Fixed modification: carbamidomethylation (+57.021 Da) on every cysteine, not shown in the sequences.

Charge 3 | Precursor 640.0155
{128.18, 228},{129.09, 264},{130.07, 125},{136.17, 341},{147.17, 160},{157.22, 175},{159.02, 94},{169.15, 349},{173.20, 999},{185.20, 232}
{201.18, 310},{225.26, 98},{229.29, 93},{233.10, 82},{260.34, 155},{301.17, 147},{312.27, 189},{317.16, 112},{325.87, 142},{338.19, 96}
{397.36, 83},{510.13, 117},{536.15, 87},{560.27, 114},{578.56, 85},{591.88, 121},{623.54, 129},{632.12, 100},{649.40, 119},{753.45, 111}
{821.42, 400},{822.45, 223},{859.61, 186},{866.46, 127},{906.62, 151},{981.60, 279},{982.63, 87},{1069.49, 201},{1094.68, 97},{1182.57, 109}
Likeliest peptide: NPSIVLQNVEEIAGHGLK (0.35)
Peak labels: {"b16-18^2 or b16-17^2": 821.42, "y1-18": 129.09, "y1": 147.17, "y2": 260.34, "b8": 866.46, "y3": 317.16, "b10": 1094.68}

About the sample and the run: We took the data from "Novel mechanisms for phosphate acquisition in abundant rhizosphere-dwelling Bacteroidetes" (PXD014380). Biological source: Flavobacterium sp. 316. Sample conditions: strain: DSM2064 (UW101); treatment: phosphate replete; dose: 1.4 mM KH2PO4; medium: Minimal A medium with glucose. For digestion, trypsin was used. The data come from Orbitrap Fusion ETD. Fragment masses are of low resolution, good to about 0.5 m/z.